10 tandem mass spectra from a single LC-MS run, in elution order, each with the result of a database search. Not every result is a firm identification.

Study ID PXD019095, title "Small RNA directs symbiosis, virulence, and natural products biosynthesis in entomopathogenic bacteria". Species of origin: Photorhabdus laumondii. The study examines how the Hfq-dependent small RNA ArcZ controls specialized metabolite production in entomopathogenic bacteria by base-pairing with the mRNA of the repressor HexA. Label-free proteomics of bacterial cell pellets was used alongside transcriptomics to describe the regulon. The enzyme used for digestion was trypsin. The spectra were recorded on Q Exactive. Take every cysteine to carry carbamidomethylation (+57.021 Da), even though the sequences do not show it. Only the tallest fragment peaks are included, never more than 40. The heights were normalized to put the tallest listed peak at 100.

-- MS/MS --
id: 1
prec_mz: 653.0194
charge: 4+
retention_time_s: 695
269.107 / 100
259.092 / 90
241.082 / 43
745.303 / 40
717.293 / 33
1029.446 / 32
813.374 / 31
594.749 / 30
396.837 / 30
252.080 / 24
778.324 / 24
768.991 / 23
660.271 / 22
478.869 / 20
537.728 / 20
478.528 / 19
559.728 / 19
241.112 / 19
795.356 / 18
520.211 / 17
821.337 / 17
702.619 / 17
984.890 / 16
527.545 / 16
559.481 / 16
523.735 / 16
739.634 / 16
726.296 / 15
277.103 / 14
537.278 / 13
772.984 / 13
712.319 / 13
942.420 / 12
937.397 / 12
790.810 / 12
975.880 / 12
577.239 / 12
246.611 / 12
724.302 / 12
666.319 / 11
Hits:
1) MHGGHGTTTGHNMNM[Oxidation]SETAHAGVEE (probable)
Annotated peaks: 277.103 is y(2); 712.319 is y(7); 813.374 is y(8); 942.420 is y(9); 1029.446 is y(10); 269.107 is b(2); 520.211 is b(5); 577.239 is b(6); 937.397 is b(10); 537.728 is b(11)^2; 594.749 is b(12)^2; 396.837 is b(12)^3; 660.271 is b(13)^2; 717.293 is b(14)^2; 478.528 is b(14)^3; 790.810 is b(15)^2; 527.545 is b(15)^3; 984.890 is b(19)^2; 702.619 is b(20)^3; 726.296 is b(21)^3; 745.303 is b(22)^3; 778.324 is b(23)^3; 821.337 is b(24)^3; 259.092 is y(2)-H2O; 795.356 is y(8)-H2O; 975.880 is b(19)-H2O^2; 241.112 is a(2); 478.869 is b(14)^3 13C

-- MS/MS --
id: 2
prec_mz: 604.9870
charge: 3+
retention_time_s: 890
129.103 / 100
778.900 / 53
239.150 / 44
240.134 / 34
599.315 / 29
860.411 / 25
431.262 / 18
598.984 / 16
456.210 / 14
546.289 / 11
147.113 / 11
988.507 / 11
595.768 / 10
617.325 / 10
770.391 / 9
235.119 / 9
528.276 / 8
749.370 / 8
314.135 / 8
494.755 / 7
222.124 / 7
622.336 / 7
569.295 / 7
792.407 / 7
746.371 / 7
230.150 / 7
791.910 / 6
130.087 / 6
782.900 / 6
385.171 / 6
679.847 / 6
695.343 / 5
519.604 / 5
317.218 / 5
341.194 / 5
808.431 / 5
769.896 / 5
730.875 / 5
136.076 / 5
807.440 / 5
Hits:
1) QKPTDAAIKNEAN[Deamidated]NGLK (favoured)
2) QKPTDAAIKNEANN[Deamidated]GLK (outside chance)
Annotated peaks for the leading candidate: 147.113 is y(1); 317.218 is y(3); 431.262 is y(4); 546.289 is y(5); 617.325 is y(6); 746.371 is y(7); 860.411 is y(8); 988.507 is y(9); 494.755 is y(9)^2; 622.336 is y(12)^2; 679.847 is y(13)^2; 778.900 is y(15)^2; 519.604 is y(15)^3; 129.103 is y(1)-H2O; 130.087 is y(1)-NH3; 769.896 is y(15)-H2O^2; 770.391 is y(15)-NH3^2; 239.150 is b(2)-H2O; 240.134 is b(2)-NH3; 695.343 is b(7)-NH3; 807.440 is b(8)-H2O; 598.984 is prec-H2O^3; 599.315 is prec-NH3^3; 314.135 is internal-PTD; 385.171 is internal-PTDA; 456.210 is internal-PTDAA; 569.295 is internal-PTDAAI

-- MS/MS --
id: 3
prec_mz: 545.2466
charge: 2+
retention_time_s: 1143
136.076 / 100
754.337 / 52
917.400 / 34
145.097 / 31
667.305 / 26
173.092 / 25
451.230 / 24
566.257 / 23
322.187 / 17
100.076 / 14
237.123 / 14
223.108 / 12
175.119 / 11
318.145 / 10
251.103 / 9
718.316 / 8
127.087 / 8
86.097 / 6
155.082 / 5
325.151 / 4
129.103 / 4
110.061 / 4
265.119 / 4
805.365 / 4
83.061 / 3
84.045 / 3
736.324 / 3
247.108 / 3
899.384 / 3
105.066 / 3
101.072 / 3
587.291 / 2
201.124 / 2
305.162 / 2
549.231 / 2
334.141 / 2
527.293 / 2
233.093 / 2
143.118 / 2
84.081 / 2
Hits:
1) ATYSTN[Deamidated]EFR (secure)
Annotated peaks: 175.119 is y(1); 322.187 is y(2); 451.230 is y(3); 566.257 is y(4); 667.305 is y(5); 754.337 is y(6); 917.400 is y(7); 173.092 is b(2); 305.162 is y(2)-NH3; 549.231 is y(4)-NH3; 325.151 is y(5)-H2O^2; 736.324 is y(6)-H2O; 899.384 is y(7)-H2O; 155.082 is b(2)-H2O; 318.145 is b(3)-H2O; 145.097 is a(2); 223.108 is internal-YS-CO; 233.093 is internal-YS-H2O; 237.123 is internal-TY-CO; 247.108 is internal-TY-H2O; 251.103 is internal-YS; 265.119 is internal-TY; 84.045 is imm. E-H2O; 136.076 is imm. Y

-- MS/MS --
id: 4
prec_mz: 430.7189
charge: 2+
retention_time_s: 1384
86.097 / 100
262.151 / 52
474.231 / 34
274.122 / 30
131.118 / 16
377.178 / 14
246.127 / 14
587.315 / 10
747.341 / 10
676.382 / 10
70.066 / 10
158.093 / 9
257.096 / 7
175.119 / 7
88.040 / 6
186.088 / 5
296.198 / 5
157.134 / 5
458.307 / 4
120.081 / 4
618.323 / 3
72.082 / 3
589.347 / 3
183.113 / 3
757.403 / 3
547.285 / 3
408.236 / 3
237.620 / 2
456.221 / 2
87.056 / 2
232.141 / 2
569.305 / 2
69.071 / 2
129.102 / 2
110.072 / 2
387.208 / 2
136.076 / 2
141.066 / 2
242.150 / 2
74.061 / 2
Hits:
1) ICLPN[Deamidated]SR (probable)
Annotated peaks: 175.119 is y(1); 262.151 is y(2); 377.178 is y(3); 474.231 is y(4); 237.620 is y(4)^2; 587.315 is y(5); 747.341 is y(6); 274.122 is b(2); 387.208 is b(3); 158.093 is y(1)-NH3; 456.221 is y(4)-H2O; 569.305 is y(5)-H2O; 246.127 is a(2); 70.066 is imm. P; 86.097 is imm. L/I

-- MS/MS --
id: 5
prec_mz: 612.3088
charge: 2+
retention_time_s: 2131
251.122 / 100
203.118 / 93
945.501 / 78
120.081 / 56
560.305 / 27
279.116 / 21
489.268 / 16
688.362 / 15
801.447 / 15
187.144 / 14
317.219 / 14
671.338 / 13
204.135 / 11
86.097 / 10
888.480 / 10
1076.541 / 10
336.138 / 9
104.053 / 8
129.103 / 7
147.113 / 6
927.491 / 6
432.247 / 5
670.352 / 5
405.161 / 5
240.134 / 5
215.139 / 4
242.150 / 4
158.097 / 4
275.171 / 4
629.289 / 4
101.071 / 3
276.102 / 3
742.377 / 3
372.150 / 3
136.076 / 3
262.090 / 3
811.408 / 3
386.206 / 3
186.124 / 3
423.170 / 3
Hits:
1) FMGSLQAGDLGK (secure)
Annotated peaks: 147.113 is y(1); 204.135 is y(2); 317.219 is y(3); 432.247 is y(4); 489.268 is y(5); 560.305 is y(6); 688.362 is y(7); 801.447 is y(8); 888.480 is y(9); 945.501 is y(10); 1076.541 is y(11); 279.116 is b(2); 336.138 is b(3); 423.170 is b(4); 129.103 is y(1)-H2O; 186.124 is y(2)-H2O; 670.352 is y(7)-H2O; 671.338 is y(7)-NH3; 927.491 is y(10)-H2O; 405.161 is b(4)-H2O; 251.122 is a(2); 242.150 is internal-LQ; 276.102 is internal-MGS; 372.150 is internal-QAGD; 386.206 is internal-GSLQ; 86.097 is imm. L/I; 101.071 is imm. Q; 104.053 is imm. M; 120.081 is imm. F

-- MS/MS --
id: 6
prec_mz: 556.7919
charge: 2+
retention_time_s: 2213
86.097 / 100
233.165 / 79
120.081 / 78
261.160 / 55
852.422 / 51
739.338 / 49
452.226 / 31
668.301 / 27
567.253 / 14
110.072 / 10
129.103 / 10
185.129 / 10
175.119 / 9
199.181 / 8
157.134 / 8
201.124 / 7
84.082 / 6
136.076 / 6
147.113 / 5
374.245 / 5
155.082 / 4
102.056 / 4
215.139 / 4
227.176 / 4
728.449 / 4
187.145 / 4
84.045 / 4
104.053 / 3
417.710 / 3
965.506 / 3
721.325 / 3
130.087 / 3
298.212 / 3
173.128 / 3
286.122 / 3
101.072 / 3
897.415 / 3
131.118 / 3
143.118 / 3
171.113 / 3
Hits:
1) FLIATN[Deamidated]NYR (secure)
Annotated peaks: 175.119 is y(1); 452.226 is y(3); 567.253 is y(4); 668.301 is y(5); 739.338 is y(6); 852.422 is y(7); 965.506 is y(8); 261.160 is b(2); 374.245 is b(3); 721.325 is y(6)-H2O; 417.710 is y(7)-H2O^2; 233.165 is a(2); 157.134 is internal-IA-CO; 185.129 is internal-IA; 199.181 is internal-LI-CO; 227.176 is internal-LI; 298.212 is internal-LIA; 86.097 is imm. L/I; 120.081 is imm. F; 136.076 is imm. Y

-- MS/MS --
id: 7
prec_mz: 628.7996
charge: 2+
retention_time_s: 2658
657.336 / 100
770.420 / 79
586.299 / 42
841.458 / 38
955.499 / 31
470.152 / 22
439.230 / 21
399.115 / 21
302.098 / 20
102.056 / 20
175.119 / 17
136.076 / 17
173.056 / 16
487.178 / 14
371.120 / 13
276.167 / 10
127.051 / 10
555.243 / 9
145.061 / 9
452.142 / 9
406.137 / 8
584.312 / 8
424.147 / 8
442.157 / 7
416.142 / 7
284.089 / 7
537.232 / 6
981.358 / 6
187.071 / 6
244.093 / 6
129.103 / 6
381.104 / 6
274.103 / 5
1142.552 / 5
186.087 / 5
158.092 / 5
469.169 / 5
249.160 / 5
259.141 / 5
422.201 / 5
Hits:
1) N[Deamidated]GENALAFYTR (probable)
Annotated peaks: 175.119 is y(1); 276.167 is y(2); 439.230 is y(3); 586.299 is y(4); 657.336 is y(5); 770.420 is y(6); 841.458 is y(7); 955.499 is y(8); 173.056 is b(2); 302.098 is b(3); 416.142 is b(4); 487.178 is b(5); 158.092 is y(1)-NH3; 259.141 is y(2)-NH3; 422.201 is y(3)-NH3; 284.089 is b(3)-H2O; 399.115 is b(4)-NH3; 469.169 is b(5)-H2O; 470.152 is b(5)-NH3; 145.061 is a(2); 274.103 is a(3); 186.087 is internal-NA; 187.071 is internal-GE; 244.093 is internal-EN; 102.056 is imm. E; 136.076 is imm. Y

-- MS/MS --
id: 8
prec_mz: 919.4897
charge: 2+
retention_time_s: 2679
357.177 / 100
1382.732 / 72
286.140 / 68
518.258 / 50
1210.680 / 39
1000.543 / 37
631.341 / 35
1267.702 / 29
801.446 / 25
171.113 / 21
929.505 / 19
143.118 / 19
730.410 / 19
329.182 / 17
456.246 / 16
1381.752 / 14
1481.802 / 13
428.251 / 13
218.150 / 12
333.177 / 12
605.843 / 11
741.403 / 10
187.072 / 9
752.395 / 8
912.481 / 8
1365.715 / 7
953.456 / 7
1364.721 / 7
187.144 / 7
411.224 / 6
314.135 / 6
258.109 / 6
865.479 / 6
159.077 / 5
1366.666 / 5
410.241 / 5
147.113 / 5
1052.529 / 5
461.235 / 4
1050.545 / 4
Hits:
1) AVDAVN[Deamidated]GPIAQAVIGQDAK (secure)
Annotated peaks: 147.113 is y(1); 218.150 is y(2); 333.177 is y(3); 461.235 is y(4); 518.258 is y(5); 631.341 is y(6); 730.410 is y(7); 801.446 is y(8); 929.505 is y(9); 1000.543 is y(10); 1210.680 is y(12); 605.843 is y(12)^2; 1267.702 is y(13); 1382.732 is y(14); 1481.802 is y(15); 741.403 is y(15)^2; 171.113 is b(2); 286.140 is b(3); 357.177 is b(4); 456.246 is b(5); 912.481 is y(9)-NH3; 1364.721 is y(14)-H2O; 143.118 is a(2); 329.182 is a(4); 428.251 is a(5); 159.077 is internal-DA-CO; 187.072 is internal-DA; 410.241 is internal-PIAQ; 1365.715 is y(14)-H2O 13C

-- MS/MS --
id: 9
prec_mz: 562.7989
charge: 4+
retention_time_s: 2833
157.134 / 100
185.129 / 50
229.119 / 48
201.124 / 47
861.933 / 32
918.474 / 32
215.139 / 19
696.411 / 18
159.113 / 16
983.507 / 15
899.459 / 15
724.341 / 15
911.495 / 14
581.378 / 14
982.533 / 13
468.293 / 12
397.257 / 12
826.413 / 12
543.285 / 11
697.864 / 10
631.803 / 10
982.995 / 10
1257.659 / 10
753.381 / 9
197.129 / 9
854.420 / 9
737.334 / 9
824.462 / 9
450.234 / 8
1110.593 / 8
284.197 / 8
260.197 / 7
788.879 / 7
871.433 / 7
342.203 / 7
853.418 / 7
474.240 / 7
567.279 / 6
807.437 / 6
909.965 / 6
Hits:
1) AIVELAEQHFQASQDLAHLK (secure)
Annotated peaks: 260.197 is y(2); 397.257 is y(3); 468.293 is y(4); 581.378 is y(5); 696.411 is y(6); 824.462 is y(7); 911.495 is y(8); 982.533 is y(9); 1110.593 is y(10); 1257.659 is y(11); 697.864 is y(12)^2; 826.413 is y(14)^2; 861.933 is y(15)^2; 918.474 is y(16)^2; 982.995 is y(17)^2; 185.129 is b(2); 284.197 is b(3); 807.437 is y(7)-NH3; 753.381 is y(13)-NH3^2; 853.418 is y(15)-NH3^2; 909.965 is y(16)-NH3^2; 157.134 is a(2); 201.124 is internal-VE-CO; 229.119 is internal-VE; 342.203 is internal-IVE; 983.507 is y(17)^2 13C

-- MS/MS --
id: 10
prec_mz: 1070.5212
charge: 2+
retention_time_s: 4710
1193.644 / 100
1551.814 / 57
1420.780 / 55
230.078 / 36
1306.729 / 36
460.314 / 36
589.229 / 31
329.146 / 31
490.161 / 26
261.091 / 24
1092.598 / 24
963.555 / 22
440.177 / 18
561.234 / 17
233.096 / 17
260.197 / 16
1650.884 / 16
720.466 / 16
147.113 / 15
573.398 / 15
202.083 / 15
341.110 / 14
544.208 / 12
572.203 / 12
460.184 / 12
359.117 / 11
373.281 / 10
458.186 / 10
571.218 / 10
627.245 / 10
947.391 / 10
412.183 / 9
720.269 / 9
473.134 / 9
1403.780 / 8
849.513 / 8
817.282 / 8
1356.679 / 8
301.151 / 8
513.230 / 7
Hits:
1) MEN[Deamidated]NVMNITENEFLSLIK (favoured)
2) MENN[Deamidated]VMNITENEFLSLIK (outside chance)
Annotated peaks for the leading candidate: 147.113 is y(1); 260.197 is y(2); 373.281 is y(3); 460.314 is y(4); 573.398 is y(5); 720.466 is y(6); 849.513 is y(7); 963.555 is y(8); 1092.598 is y(9); 1193.644 is y(10); 1306.729 is y(11); 1420.780 is y(12); 1551.814 is y(13); 1650.884 is y(14); 261.091 is b(2); 490.161 is b(4); 589.229 is b(5); 720.269 is b(6); 947.391 is b(8); 473.134 is b(4)-NH3; 571.218 is b(5)-H2O; 572.203 is b(5)-NH3; 817.282 is b(7)-NH3; 233.096 is a(2); 561.234 is a(5); 202.083 is internal-N[Deamidated]N-CO; 230.078 is internal-N[Deamidated]N; 329.146 is internal-N[Deamidated]NV; 341.110 is internal-EN[Deamidated]N-H2O; 359.117 is internal-EN[Deamidated]N; 458.186 is internal-EN[Deamidated]NV; 460.184 is internal-N[Deamidated]NVM